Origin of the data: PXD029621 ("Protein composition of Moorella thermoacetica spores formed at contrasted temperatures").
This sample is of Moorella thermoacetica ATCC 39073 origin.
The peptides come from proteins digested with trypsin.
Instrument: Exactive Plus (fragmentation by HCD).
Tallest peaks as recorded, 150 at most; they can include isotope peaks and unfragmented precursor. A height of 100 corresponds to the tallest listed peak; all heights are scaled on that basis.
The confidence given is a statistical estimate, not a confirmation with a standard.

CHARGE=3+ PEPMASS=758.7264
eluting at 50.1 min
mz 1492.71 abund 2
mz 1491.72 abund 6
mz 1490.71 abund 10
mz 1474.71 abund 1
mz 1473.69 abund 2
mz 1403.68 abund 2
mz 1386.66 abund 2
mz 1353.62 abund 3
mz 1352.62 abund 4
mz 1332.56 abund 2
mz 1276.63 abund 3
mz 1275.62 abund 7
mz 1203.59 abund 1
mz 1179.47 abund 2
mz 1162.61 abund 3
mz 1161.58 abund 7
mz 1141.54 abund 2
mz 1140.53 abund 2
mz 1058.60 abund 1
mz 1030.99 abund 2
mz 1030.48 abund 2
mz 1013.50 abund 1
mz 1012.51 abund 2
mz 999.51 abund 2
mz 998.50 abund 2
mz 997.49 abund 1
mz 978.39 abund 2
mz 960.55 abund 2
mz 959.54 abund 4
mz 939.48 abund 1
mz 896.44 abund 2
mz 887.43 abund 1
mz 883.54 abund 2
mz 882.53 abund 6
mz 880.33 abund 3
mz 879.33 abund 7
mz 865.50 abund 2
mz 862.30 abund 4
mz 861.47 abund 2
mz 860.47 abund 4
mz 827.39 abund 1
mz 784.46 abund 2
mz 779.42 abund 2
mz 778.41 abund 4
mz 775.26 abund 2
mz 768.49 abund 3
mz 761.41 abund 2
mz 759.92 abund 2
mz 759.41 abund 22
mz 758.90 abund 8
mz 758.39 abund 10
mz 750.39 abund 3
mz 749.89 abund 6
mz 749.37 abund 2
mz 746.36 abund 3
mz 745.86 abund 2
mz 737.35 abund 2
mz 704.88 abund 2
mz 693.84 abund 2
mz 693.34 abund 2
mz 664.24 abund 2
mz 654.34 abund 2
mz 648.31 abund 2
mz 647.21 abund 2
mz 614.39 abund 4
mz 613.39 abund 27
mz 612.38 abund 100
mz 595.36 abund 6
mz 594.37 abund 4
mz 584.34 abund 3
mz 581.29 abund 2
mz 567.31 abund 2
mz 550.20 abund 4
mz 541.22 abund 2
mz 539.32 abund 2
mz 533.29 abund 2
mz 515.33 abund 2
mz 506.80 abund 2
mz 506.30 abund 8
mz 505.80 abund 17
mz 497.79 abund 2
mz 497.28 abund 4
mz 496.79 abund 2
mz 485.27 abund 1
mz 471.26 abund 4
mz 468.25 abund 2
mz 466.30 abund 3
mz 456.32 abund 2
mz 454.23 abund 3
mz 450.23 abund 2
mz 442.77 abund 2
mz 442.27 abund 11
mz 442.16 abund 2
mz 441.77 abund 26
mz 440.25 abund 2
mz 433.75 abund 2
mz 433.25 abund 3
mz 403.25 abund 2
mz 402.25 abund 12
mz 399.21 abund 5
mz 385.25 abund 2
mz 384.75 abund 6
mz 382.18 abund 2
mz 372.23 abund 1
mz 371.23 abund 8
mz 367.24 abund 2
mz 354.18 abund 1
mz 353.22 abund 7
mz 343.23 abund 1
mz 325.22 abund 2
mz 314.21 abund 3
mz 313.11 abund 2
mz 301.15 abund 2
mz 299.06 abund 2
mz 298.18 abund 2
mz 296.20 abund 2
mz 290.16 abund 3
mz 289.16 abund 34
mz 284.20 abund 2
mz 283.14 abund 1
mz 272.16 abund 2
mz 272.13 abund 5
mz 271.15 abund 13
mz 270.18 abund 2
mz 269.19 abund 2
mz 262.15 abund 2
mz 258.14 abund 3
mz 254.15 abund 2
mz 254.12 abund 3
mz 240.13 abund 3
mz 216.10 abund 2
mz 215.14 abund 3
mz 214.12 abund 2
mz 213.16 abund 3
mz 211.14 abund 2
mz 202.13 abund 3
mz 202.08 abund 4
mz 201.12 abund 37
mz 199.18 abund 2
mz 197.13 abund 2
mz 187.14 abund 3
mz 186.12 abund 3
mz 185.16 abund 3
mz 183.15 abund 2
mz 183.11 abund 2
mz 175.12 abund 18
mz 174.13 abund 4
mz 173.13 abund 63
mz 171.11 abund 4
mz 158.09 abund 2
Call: TVLGLSNVSQNC[Trioxidation]QNRPLINR, 0.90
Formula: C92H160N32O33S
Monoisotopic mass: 2273.1546 Da
Error: +1.2 ppm
Cleavages seen: 15 of 19
Neutral mass: 2273.157 Da
Peak identities: 158.09 (y1-NH3); 171.11 (int. LG); 173.13 (a2); 174.13 (a2 M+1); 175.12 (y1); 183.11 (b2-H2O); 183.15 (int. PL-CO); 185.16 (int. VL-CO); 186.12 (int. NV-CO); 201.12 (b2); 202.08 (int. SN); 202.13 (b2 M+1); 211.14 (int. PL); 213.16 (int. VL); 214.12 (int. NV); 216.10 (int. SQ); 240.13 (int. GLS-H2O); 258.14 (int. GLS); 270.18 (int. VLG); 271.15 (y2-H2O); 272.13 (y2-NH3); 283.14 (int. SNV-H2O); 284.20 (int. LGL); 289.16 (y2); 290.16 (y2 M+1); 296.20 (b3-H2O); 301.15 (int. SNV); 314.21 (b3); 343.23 (a4); 353.22 (b4-H2O); 371.23 (b4); 372.23 (b4 M+1); 384.75 (y6++); 399.21 (int. QNR); 402.25 (y3); 403.25 (y3 M+1); 433.25 (y7-NH3++); 433.75 (y7-NH3++ M+1); 441.77 (y7++); 442.27 (y7++ M+1); 442.77 (y7++ M+2); 466.30 (b5-H2O); 497.28 (y8-NH3++); 497.79 (y8-NH3++ M+1); 505.80 (y8++); 506.30 (y8++ M+1); 506.80 (y8++ M+2); 515.33 (y4); 550.20 (int. C[Trioxidation]QNR); 581.29 (y9++); 595.36 (y5-NH3); 612.38 (y5); 613.39 (y5 M+1); 614.39 (y5 M+2); 737.35 (y12-NH3++); 745.86 (y12++); 746.36 (y12++ M+1); 768.49 (y6); 784.46 (b8); 865.50 (y7-NH3); 882.53 (y7); 1161.58 (y9); 1275.62 (y10); 1276.63 (y10 M+1); 1386.66 (y11-NH3); 1403.68 (y11); 1473.69 (y12-NH3); 1474.71 (y12-NH3 M+1); 1490.71 (y12); 1491.72 (y12 M+1); 1492.71 (y12 M+2)